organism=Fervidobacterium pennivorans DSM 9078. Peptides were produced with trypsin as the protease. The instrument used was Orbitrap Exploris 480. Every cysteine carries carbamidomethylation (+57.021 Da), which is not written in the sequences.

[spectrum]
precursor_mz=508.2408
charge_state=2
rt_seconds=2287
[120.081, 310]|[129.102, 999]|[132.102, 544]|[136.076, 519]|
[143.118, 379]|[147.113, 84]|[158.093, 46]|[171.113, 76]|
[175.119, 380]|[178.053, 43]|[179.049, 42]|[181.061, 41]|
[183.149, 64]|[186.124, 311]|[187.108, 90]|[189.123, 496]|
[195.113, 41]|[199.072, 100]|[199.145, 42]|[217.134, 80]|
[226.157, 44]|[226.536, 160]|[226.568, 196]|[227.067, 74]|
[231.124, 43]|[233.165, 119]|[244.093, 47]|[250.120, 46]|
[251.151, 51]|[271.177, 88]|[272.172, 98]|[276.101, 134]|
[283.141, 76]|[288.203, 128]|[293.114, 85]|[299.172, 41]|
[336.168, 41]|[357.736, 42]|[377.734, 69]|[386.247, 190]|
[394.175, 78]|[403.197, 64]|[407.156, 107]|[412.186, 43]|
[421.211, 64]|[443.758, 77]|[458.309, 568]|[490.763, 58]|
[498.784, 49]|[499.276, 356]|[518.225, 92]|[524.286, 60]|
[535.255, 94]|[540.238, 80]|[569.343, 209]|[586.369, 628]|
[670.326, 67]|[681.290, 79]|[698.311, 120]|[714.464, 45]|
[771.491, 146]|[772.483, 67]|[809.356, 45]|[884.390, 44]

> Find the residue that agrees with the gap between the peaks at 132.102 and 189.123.
The residue mass of glycine (G) is 57.021, which matches the gap of 57.021.

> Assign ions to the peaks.
132.102 (y1 +L), 189.123 (y2 +G), 421.211 (b3 +KYE), 535.255 (b4 +N), 698.311 (b5 +Y), 884.390 (b7 +EG), 171.113 (y2-H2O), 403.197 (b3-H2O), 518.225 (b4-NH3), 681.290 (b5-NH3), 809.356 (b6-H2O), 670.326 (a5), 407.156 (int. YEN), 136.076 (immonium Y)

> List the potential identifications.
KYENYEGL
P(correct): 99%

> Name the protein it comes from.
Methenyl tetrahydrofolate cyclohydrolase (Ferpe_1443, H9UDC1), residues 53 to 60.

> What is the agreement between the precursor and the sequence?
+1.2 ppm, based on a calculated m/z of 508.2402.

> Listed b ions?
b3, b4, b5 and b7.